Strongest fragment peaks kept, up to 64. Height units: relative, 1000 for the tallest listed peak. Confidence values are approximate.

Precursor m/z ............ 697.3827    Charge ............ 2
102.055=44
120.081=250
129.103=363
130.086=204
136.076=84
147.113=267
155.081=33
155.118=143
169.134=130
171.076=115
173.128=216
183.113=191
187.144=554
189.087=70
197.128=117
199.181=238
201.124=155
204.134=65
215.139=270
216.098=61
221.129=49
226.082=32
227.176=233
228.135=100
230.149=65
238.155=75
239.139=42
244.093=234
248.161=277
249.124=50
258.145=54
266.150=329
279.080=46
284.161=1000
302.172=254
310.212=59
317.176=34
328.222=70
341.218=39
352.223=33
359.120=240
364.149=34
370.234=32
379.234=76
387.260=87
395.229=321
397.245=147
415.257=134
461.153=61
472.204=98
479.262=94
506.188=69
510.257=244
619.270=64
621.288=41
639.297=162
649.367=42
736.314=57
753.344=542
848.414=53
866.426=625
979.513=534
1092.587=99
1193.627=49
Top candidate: LSTLLLNEDFTK
Probability correct: 99%
Molecular formula: C63H104N14O21
Mass error: +0.6 ppm
Share of listed intensity explained: 86%
Cleavages seen: 10 of 11
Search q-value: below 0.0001
Protein: PTS fructose transporter subunit IIC (fruA, A0A0B7GV04)
Neutral mass: 1392.751 Da
Residues the ladder does not order: L1-S2
Ions assigned:
| m/z | ion |
|---|---|
| 147.113 | y1 |
| 248.161 | y2 |
| 395.229 | y3 |
| 510.257 | y4 |
| 639.297 | y5 |
| 753.344 | y6 |
| 866.426 | y7 |
| 979.513 | y8 |
| 1092.587 | y9 |
| 1193.627 | y10 |
| 201.124 | b2 |
| 302.172 | b3 |
| 415.257 | b4 |
| 129.103 | y1-H2O |
| 130.086 | y1-NH3 |
| 230.149 | y2-H2O |
| 621.288 | y5-H2O |
| 736.314 | y6-NH3 |
| 848.414 | y7-H2O |
| 183.113 | b2-H2O |
| 284.161 | b3-H2O |
| 397.245 | b4-H2O |
| 173.128 | a2 |
| 387.260 | a4 |
| 171.076 | internal-ST-H2O |
| 187.144 | internal-TL-CO |
| 189.087 | internal-ST |
| 197.128 | internal-TL-H2O |
| 199.181 | internal-LL-CO |
| 215.139 | internal-TL |
| 216.098 | internal-NE-CO |
| 221.129 | internal-FT-CO |
| 226.082 | internal-NE-H2O |
| 227.176 | internal-LL |
| 228.135 | internal-LN |
| 244.093 | internal-NE |
| 249.124 | internal-FT |
| 310.212 | internal-TLL-H2O |
| 328.222 | internal-TLL |
| 341.218 | internal-LLN |
| 359.120 | internal-NED |
| 364.149 | internal-DFT |
| 472.204 | internal-LNED |
| 506.188 | internal-NEDF |
| 102.055 | imm. E |
| 120.081 | imm. F |

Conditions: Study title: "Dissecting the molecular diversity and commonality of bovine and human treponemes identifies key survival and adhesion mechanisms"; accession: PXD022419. The sample: material: cell pellet. Protease: trypsin. The peptides were measured on Q Exactive.